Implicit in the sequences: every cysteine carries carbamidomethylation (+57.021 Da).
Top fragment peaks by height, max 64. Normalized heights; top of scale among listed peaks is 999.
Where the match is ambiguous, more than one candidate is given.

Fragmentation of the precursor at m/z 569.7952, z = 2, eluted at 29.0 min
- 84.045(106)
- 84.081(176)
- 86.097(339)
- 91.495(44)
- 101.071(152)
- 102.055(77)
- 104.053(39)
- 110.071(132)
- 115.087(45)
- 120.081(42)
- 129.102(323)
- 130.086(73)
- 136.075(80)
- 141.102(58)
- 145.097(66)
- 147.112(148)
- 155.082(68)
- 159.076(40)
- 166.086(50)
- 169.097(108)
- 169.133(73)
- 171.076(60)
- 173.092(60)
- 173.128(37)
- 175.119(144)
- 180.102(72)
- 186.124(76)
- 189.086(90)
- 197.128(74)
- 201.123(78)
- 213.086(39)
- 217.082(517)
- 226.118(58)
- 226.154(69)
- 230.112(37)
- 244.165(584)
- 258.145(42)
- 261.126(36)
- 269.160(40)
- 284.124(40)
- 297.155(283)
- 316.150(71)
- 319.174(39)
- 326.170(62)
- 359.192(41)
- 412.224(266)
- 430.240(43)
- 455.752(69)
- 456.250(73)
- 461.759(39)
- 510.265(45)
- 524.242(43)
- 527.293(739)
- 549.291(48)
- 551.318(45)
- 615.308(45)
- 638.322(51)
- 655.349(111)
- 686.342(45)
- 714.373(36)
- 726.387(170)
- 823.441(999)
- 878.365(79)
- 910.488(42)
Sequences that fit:
* TDVPAQPGPTR (0.99)
Molecular formula: C48H79N15O17
Matched intensity: 55%
Backbone bonds with an ion: 7 of 10
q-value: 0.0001
Order not shown by the fragments: T1-D2, G8-T10
Peaks accounted for:
- 84.045(106) "imm(Q-NH3)"
- 84.081(176) "none"
- 86.097(339) "none"
- 91.495(44) "none"
- 101.071(152) "imm(Q)"
- 102.055(77) "none"
- 104.053(39) "none"
- 110.071(132) "none"
- 115.087(45) "none"
- 120.081(42) "none"
- 129.102(323) "none"
- 130.086(73) "none"
- 136.075(80) "none"
- 141.102(58) "internal-PA-CO"
- 145.097(66) "none"
- 147.112(148) "none"
- 155.082(68) "internal-PG"
- 159.076(40) "none"
- 166.086(50) "none"
- 169.097(108) "internal-PA"
- 169.133(73) "internal-VP-CO"
- 171.076(60) "none"
- 173.092(60) "none"
- 173.128(37) "none"
- 175.119(144) "y1"
- 180.102(72) "none"
- 186.124(76) "none"
- 189.086(90) "a2"
- 197.128(74) "internal-VP"
- 201.123(78) "none"
- 213.086(39) "none"
- 217.082(517) "b2"
- 226.118(58) "internal-QP"
- 226.154(69) "none"
- 230.112(37) "none"
- 244.165(584) "none"
- 258.145(42) "none"
- 261.126(36) "none"
- 269.160(40) "none"
- 284.124(40) "none"
- 297.155(283) "internal-PAQ"
- 316.150(71) "b3"
- 319.174(39) "y6-H2O++"
- 326.170(62) "none"
- 359.192(41) "none"
- 412.224(266) "y8++"
- 430.240(43) "y4"
- 455.752(69) "none"
- 456.250(73) "none"
- 461.759(39) "y9++"
- 510.265(45) "y5-NH3"
- 524.242(43) "none"
- 527.293(739) "y5"
- 549.291(48) "none"
- 551.318(45) "none"
- 615.308(45) "none"
- 638.322(51) "y6-NH3"
- 655.349(111) "y6"
- 686.342(45) "none"
- 714.373(36) "none"
- 726.387(170) "y7"
- 823.441(999) "y8"
- 878.365(79) "none"
- 910.488(42) "none"

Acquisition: The sample was obtained from Mus musculus. Protease: trypsin. These are HCD spectra acquired on Q Exactive Plus.